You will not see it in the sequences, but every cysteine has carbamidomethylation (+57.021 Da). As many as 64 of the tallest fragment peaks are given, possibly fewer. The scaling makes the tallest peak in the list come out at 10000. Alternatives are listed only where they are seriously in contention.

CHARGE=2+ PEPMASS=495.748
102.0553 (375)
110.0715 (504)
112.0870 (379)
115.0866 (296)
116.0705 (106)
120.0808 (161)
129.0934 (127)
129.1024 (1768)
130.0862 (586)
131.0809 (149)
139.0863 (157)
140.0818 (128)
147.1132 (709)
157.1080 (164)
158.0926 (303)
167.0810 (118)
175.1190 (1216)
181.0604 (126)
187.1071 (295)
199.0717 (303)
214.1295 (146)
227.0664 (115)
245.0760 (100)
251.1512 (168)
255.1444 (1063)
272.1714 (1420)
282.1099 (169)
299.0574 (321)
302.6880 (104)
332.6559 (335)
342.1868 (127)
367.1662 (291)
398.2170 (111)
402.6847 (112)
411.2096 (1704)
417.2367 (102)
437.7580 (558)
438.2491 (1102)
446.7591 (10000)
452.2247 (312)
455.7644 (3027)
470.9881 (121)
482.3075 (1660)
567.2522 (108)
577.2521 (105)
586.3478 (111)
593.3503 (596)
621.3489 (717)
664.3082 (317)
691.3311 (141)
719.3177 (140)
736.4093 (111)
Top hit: RGQS(ph)PLPR
Posterior probability: 0.99
PTMs: phosphorylation on S4 | Calculated mass: 989.4808 Da | Matched intensity: 58% | Bonds covered: 5 of 7 | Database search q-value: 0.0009 | Source protein: U6 snRNA phosphodiesterase 1 (USB1, Q9BQ65) | Residues: 33-40 | Measured neutral mass: 989.481 Da
Marked peaks: parent-H3PO4++ (446.76), b4-H3PO4 (411.21), y4 (482.31), y2 (272.17), y1 (175.12), y2-NH3 (255.14), b6-H3PO4 (621.35), imm R-NH3 (112.09), y1-NH3 (158.09), y1-H2O (157.11), b2 (214.13), a6 (691.33), b6 (719.32), b3 (342.19), y7-H3PO4 (736.41)

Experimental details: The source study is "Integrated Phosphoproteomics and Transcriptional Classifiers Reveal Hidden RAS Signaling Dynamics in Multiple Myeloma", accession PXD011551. The sample under study is from Homo sapiens. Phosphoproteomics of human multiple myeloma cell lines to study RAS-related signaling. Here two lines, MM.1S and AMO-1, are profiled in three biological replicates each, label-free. Conditions of this sample: health: multiple myeloma; strain: MM.1S; extract: phosphopeptide enrichment (Fe3+-IMAC). Peptides were produced with trypsin as the protease. The mass spectrometer used was Q Exactive Plus, with HCD as the fragmentation method.